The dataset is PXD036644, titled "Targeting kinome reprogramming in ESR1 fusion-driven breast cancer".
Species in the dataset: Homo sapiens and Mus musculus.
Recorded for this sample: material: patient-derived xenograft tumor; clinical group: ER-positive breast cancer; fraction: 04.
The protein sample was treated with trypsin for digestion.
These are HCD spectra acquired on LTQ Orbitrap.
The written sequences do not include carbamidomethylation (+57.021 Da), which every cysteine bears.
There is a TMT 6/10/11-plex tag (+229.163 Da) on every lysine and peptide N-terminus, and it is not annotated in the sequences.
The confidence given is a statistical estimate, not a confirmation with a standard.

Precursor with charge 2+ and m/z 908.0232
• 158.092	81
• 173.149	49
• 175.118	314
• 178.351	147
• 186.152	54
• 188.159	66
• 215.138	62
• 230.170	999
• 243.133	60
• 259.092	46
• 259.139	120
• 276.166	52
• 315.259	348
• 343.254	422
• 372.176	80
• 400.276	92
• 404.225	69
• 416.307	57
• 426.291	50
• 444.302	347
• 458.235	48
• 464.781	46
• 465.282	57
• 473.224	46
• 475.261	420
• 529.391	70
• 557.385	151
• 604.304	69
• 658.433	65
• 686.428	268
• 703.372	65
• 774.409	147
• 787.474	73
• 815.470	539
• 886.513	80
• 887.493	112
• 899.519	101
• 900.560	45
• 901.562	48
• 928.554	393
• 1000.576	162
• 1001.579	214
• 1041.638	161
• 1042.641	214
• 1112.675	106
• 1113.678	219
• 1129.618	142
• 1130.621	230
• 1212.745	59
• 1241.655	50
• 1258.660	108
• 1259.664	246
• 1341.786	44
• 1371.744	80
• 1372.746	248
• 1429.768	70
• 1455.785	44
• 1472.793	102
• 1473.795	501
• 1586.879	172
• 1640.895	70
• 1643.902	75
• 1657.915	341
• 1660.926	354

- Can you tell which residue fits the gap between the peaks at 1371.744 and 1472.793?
  They sit 101.049 apart, and that matches threonine (T) (residue mass 101.048).

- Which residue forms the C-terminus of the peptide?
  That is arginine (R).

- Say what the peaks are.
  175.118,y1
276.166,y2
404.225,y4
475.261,y5
604.304,y6
703.372,y7
774.409,y8
887.493,y9
1000.576,y10
1129.618,y11
1258.660,y12
1371.744,y13
1472.793,y14
343.254,b1
444.302,b2
557.385,b3
686.428,b4
815.470,b5
928.554,b6
1041.638,b7
1112.675,b8
158.092,y1-NH3
259.139,y2-NH3
458.235,y5-NH3
426.291,b2-H2O
315.259,a1
416.307,a2
529.391,a3
658.433,a4
787.474,a5
900.560,a6
215.138,int. TL
243.133,int. LE
259.092,int. EE
372.176,int. LEE
473.224,int. TLEE
230.170,whole tag
901.562,a6 M+1

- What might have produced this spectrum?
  {"LTLEELLAVEAGATR": 0.99}

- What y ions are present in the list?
  y1, y2, y4, y5, y6, y7, y8, y9, y10, y11, y12, y13 and y14.

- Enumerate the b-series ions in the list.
  b1, b2, b3, b4, b5, b6, b7 and b8.

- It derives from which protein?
  U8 snoRNA-decapping enzyme (NUDT16, Q96DE0, Homo sapiens), residues 115 to 129.

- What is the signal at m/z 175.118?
  At m/z 175.118: y1, corresponding to the last residue (R), charge 1+.